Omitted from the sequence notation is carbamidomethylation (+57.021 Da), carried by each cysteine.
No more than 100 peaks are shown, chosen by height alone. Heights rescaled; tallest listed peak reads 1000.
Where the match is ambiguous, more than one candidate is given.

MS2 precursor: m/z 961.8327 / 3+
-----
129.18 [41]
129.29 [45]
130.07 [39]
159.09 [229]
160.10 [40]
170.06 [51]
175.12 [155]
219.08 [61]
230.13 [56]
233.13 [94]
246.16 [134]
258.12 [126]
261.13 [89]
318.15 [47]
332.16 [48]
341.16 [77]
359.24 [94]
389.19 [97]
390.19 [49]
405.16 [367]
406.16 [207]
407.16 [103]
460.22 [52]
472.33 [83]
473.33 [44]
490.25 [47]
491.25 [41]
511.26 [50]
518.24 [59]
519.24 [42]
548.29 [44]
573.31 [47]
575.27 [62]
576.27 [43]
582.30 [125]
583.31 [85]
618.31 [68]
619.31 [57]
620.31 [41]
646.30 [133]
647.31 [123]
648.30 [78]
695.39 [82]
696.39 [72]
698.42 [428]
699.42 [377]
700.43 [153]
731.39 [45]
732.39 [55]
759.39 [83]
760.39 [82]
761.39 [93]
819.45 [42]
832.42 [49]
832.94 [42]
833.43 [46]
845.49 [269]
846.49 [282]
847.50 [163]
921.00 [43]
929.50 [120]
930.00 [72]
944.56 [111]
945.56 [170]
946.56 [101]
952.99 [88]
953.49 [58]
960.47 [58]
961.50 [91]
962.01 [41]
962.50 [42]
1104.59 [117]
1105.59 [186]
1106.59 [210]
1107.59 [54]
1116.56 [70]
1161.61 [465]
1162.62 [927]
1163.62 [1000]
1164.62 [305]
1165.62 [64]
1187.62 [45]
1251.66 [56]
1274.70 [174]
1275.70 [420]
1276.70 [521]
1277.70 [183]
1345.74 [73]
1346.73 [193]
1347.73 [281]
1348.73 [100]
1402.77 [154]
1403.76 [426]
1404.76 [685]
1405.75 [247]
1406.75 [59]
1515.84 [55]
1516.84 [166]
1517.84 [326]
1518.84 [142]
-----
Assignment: ILGVPTSECVVIEDALAGVQAAQAANMR
Certainty: uncertain
Also possible: none
Neutral mass: 2882.476 Da
Ions assigned:
175.12 → y(1)
491.25 → y(4)
761.39 → y(7)
832.42 → y(8)
1116.56 → y(11)
1187.62 → y(12)

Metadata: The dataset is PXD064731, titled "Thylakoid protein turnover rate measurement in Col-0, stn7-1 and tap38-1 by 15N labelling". The sample was taken from Arabidopsis thaliana. Conditions of this sample: strain: Col-0; genotype: wild type; treatment: 15N metabolic labelling. Cleaved with trypsin. The spectra come from Orbitrap Exploris 240, and fragmentation was by HCD.